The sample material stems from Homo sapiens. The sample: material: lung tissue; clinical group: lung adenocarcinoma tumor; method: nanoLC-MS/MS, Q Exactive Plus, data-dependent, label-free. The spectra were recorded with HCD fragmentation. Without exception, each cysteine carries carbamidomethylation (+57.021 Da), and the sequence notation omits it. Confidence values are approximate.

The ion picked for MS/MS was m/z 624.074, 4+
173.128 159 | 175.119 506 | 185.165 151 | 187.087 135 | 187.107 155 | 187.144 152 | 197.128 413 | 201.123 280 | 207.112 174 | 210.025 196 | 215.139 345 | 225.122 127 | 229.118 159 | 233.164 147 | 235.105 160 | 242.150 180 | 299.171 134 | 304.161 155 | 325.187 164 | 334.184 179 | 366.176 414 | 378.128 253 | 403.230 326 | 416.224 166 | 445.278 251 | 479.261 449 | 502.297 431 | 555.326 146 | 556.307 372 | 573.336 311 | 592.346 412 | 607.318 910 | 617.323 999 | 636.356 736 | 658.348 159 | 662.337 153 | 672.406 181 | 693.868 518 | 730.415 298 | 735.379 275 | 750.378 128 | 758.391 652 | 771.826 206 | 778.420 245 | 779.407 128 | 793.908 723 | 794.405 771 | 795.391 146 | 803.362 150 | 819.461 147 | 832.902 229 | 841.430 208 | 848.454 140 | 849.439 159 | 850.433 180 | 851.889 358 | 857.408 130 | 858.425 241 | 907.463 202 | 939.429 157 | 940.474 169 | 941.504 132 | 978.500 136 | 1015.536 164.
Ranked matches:
1. LDHLIWEAEDTRGQVLDVVER (0.99)
Modifications: none | Chemical formula: C109H173N31O36 | Theoretical neutral mass: 2492.2660 Da | Matched intensity: 50% | Backbone bonds with an ion: 16 of 20 | Organism: Homo sapiens
Identified fragments:
y1	175.119
a2	201.123
b2	229.118
y2	304.161
b3	366.176
y3	403.230
b4	479.261
y4	502.297
b5	592.346
y5	617.323
y11^2	636.356
y12^2	693.868
y6	730.415
y13^2	758.391
b6	778.420
y14^2	793.908
y14^2 iso1	794.405
b14^2	832.902
y15^2	858.425
b7	907.463
b8	978.500